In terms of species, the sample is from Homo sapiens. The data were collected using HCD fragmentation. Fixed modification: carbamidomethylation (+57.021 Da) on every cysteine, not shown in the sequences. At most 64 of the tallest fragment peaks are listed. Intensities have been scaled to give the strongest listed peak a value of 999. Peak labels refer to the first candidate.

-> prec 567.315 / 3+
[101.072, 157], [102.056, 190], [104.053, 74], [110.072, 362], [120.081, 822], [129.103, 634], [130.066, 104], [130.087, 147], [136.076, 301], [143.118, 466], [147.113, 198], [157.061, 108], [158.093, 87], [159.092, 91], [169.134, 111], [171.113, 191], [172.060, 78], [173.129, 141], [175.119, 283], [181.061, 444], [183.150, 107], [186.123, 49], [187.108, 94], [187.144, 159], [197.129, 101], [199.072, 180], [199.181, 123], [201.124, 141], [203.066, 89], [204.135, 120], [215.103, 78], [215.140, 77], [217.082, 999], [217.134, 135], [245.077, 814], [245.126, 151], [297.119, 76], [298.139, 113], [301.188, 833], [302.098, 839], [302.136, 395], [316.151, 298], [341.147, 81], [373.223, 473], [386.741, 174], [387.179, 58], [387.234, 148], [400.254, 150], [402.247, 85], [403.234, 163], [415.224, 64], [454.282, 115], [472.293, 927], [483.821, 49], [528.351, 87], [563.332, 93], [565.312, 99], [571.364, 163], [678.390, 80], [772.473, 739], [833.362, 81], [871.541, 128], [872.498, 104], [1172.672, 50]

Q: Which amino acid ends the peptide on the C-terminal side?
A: Lysine, symbol K.

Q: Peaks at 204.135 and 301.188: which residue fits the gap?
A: The separation is 97.053, consistent with proline (P) at residue mass 97.053.

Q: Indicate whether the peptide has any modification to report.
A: None to report.

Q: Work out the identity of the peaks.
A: 147.113 is y1 +K, 204.135 is y2 +G, 301.188 is y3 +P, 400.254 is y4 +V, 528.351 is y5 +K, 772.473 is y7 +PF, 386.741 is y7²⁺, 871.541 is y8 +V, 1172.672 is y11 +SDV, 245.077 is b2 +DE, 302.098 is b3 +G, 129.103 is y1-H2O, 130.087 is y1-NH3, 186.123 is y2-H2O, 187.108 is y2-NH3, 217.082 is a2, 143.118 is internal-GL-CO, 169.134 is internal-VP-CO, 171.113 is internal-GL, 173.129 is internal-LS-CO, 197.129 is internal-VP, 201.124 is internal-LS, 203.066 is internal-SD, 215.103 is internal-DV, 298.139 is internal-LSD-H2O, 302.136 is internal-SDV, 316.151 is internal-LSD, 373.223 is internal-PFK, 472.293 is internal-VPFK, 102.056 is imm. E, 120.081 is imm. F

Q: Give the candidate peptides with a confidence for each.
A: DEGLLSDVVPFKVPGK
Conf.: confident, 99%
Next best: none

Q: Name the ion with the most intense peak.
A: m/z 217.082 is due to a2, that is, the first 2 residues (DE), charge 1+, minus CO.

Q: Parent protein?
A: Trifunctional enzyme subunit beta, mitochondrial (HADHB, P55084), residues 257 to 272.

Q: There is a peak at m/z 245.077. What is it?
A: The signal at m/z 245.077 corresponds to b2, namely the first 2 residues (DE), charge 1+.